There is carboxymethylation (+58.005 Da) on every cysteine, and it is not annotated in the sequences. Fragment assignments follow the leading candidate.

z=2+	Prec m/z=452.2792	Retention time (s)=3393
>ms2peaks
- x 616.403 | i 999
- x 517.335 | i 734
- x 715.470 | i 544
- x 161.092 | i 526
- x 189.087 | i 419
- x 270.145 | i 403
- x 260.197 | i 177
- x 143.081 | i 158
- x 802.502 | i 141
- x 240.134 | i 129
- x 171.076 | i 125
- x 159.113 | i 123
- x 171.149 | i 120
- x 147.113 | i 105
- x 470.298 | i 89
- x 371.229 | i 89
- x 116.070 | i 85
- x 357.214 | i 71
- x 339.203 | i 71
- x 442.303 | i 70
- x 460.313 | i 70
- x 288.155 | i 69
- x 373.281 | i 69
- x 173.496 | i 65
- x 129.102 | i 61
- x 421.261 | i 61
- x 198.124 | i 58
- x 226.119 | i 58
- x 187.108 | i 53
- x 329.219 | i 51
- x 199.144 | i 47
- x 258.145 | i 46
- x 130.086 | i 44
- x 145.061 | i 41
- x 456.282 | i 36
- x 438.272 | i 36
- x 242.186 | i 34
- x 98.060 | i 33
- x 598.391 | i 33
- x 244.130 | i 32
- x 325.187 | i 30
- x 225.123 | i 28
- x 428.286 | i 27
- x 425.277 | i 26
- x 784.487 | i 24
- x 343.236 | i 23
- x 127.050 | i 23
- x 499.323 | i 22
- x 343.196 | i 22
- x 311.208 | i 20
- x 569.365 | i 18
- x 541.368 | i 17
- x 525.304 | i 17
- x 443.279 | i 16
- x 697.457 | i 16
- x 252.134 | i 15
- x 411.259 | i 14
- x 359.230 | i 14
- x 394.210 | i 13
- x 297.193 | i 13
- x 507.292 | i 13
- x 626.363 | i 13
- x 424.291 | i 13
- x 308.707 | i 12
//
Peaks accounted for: 127.050 (internal-GS-H2O), 129.102 (y1-H2O), 130.086 (y1-NH3), 145.061 (internal-GS), 147.113 (y1), 159.113 (internal-SV-CO), 161.092 (a2), 171.076 (b2-H2O), 171.149 (internal-VV-CO), 187.108 (internal-SV), 189.087 (b2), 199.144 (internal-VV), 226.119 (internal-VGS-H2O), 240.134 (internal-GSL-H2O), 242.186 (y2-H2O), 244.130 (internal-VGS), 258.145 (internal-GSL), 260.197 (y2), 270.145 (b3-H2O), 288.155 (b3), 308.707 (y6^2), 343.196 (internal-SVVG), 357.214 (internal-VGSL), 371.229 (internal-GSLL), 373.281 (y3), 442.303 (y4-H2O), 460.313 (y4), 499.323 (y5-H2O), 517.335 (y5), 598.391 (y6-H2O), 616.403 (y6), 697.457 (y7-H2O), 715.470 (y7), 784.487 (y8-H2O), 802.502 (y8)
Sequence: TSVVGSLLK (near certain)
Mods: none; Molecular formula: C40H74N10O13; Calculated monoisotopic mass: 902.5437 Da; Error: +0.2 ppm; Bond coverage: 8 of 8; Source protein: BPI fold-containing family A member 1 (BPIFA1, Q5XW65); Neutral mass: 902.544 Da

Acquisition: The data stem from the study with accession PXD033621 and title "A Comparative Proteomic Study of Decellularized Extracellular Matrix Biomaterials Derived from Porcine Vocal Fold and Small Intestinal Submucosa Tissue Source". Organism: Sus scrofa. The sample: material: vocal fold; treatment: native (not decellularized). For digestion, trypsin was used. MS/MS acquired on Orbitrap Fusion.